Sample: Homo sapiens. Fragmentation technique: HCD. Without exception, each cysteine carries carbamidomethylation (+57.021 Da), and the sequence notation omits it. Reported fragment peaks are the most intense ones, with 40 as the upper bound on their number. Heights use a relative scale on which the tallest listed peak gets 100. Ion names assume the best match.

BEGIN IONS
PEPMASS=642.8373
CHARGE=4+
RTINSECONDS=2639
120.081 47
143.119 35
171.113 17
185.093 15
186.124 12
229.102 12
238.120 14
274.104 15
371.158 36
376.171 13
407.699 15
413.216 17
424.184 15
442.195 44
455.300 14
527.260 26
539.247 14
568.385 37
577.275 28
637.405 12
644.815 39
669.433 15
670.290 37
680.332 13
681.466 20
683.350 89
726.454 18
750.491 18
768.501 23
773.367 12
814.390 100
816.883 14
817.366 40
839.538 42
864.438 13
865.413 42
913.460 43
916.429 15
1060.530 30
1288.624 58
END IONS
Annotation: 413.216: y3 +HEK | 527.260: y4 +N | 683.350: y6 +GV | 814.390: y7 +M | 407.699: y7 2+ | 913.460: y8 +V | 1060.530: y9 +F | 1288.624: y11 +PM | 644.815: y11 2+ | 680.332: y12 2+ +A | 773.367: y14 2+ +AD | 816.883: y15 2+ +S | 865.413: y16 2+ +P | 577.275: y16 3+ | 185.093: PS internal | 229.102: PM internal | 274.104: SAD internal | 371.158: PSAD internal | 376.171: PMF internal | 442.195: PSADA internal | 539.247: PSADAP internal | 120.081: imm(F)
Suggested sequence: AKRVIISAPSADAPMFVMGVNHEK 0.90
PTMs: none | Formula: C113H186N32O32S2 | Precursor error: -5.9 ppm | Intensity explained: 65% | Organism: Homo sapiens | Measured neutral mass: 2567.320 Da | Residues the ladder does not order: A1-A8, A11-D12, P14-M15, G19-V20, H22-K24